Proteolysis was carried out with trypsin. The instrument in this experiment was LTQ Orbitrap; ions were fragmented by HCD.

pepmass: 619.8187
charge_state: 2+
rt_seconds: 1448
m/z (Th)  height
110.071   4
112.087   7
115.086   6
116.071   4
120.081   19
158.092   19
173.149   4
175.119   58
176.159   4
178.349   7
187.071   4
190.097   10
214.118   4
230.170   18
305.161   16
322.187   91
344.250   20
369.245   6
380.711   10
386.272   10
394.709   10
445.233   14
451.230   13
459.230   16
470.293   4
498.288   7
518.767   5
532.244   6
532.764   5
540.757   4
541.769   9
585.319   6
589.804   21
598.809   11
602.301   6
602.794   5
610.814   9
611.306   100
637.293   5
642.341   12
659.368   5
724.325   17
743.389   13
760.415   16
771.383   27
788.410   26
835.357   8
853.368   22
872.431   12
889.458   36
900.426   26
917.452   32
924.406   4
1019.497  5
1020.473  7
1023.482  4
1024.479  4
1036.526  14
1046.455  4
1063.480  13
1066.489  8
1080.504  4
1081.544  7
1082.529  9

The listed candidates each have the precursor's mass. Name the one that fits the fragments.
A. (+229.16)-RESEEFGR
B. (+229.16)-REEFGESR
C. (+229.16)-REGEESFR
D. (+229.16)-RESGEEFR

Answer D: (+229.16)-RESGEEFR.

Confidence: 99%
Matched peaks: 112.087 -> immonium R-NH3, 120.081 -> immonium F, 158.092 -> y1-NH3, 175.119 -> y1, 187.071 -> int. GE, 230.170 -> whole tag, 305.161 -> y2-NH3, 322.187 -> y2, 386.272 -> b1, 394.709 -> b5++, 451.230 -> y3, 459.230 -> b6++, 498.288 -> b2-NH3, 532.764 -> b7++, 585.319 -> b3-NH3, 610.814 -> p-H2O++, 611.306 -> p-NH3++, 637.293 -> y5, 642.341 -> b4-NH3, 659.368 -> b4, 724.325 -> y6, 760.415 -> a5, 771.383 -> b5-NH3, 788.410 -> b5, 835.357 -> y7-H2O, 853.368 -> y7, 889.458 -> a6, 900.426 -> b6-NH3, 917.452 -> b6